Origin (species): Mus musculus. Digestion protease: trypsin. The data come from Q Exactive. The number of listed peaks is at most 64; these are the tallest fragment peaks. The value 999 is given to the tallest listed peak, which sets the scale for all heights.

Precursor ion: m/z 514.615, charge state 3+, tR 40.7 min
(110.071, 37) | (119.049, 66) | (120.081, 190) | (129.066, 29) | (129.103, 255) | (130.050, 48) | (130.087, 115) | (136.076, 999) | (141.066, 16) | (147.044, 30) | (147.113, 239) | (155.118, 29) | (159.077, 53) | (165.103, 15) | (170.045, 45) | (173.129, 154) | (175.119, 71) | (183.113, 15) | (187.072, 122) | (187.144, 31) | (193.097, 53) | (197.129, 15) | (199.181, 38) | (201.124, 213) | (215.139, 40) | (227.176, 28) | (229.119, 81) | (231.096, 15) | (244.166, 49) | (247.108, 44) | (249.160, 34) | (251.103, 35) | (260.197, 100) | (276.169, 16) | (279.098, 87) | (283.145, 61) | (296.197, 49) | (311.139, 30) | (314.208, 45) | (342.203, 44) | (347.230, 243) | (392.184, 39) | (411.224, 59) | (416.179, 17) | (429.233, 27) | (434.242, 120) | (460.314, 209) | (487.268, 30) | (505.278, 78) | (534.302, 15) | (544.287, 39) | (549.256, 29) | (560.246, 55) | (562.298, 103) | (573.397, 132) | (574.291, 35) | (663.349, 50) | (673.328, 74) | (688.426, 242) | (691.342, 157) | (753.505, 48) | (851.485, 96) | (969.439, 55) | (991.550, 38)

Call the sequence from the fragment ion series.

The neutral mass calculated from the precursor m/z 514.615 and charge 3+ is 1540.823 Da.

y series, read from the C-terminus, beginning at water plus a proton (19.018):
y1 147.113: +128.095 = K
y2 260.197: +113.084 = L/I
y3 347.230: +87.033 = S
y4 460.314: +113.084 = L/I
y5 573.397: +113.083 = L/I
y6 688.426: +115.029 = D
y7 851.485: +163.059 = Y
Last y -> MH+ (whole peptide): 690.35 = a gap that this step does not resolve

Beginning at a proton (1.007), read the b ions from the N-terminus:
b2 276.169: +275.162 = a mass that would fit F + K
b4 434.242: +158.073 = a mass that would fit A + S, or G + T
b5 505.278: +71.036 = A
b6 562.298: +57.020 = G
b7 691.342: +129.044 = E
b9 969.439: +278.097 = a mass that would fit D + Y, or F + M

From these steps alone: <gap 275.162><gap 158.073>AGEYDLLSLK. Each L may be isoleucine.

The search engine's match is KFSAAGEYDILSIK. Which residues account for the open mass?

The gap of 275.162 is KF, calculated 275.163.
The gap of 158.073 is SA, calculated 158.069.
Total: 1540.814 Da calculated, 1540.823 Da from the precursor.

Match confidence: confident
Fragment annotation: {"136.076": "Y immonium", "129.103": "y(1)-H2O", "347.230": "y(3)", "688.426": "y(6)", "147.113": "y(1)", "201.124": "int(LS)", "460.314": "y(4)", "120.081": "F immonium", "691.342": "b(7)", "173.129": "int(LS-CO)", "573.397": "y(5)", "187.072": "int(GE)", "434.242": "b(4)", "130.087": "y(1)-NH3", "562.298": "b(6)", "260.197": "y(2)", "851.485": "y(7)", "279.098": "int(YD)", "229.119": "int(DI)", "505.278": "b(5)", "673.328": "b(7)-H2O", "969.439": "b(9)", "159.077": "int(SA)", "663.349": "a(7)", "296.197": "int(ILS-H2O)", "314.208": "int(ILS)", "342.203": "int(DIL)", "392.184": "int(YDI)", "544.287": "b(6)-H2O", "199.181": "int(IL-CO)", "251.103": "int(YD-CO)", "487.268": "b(5)-H2O", "129.066": "int(AG)", "227.176": "int(IL)", "429.233": "int(DILS)", "141.066": "int(SA-H2O)", "276.169": "b(2)", "183.113": "int(LS-H2O)", "534.302": "a(6)"}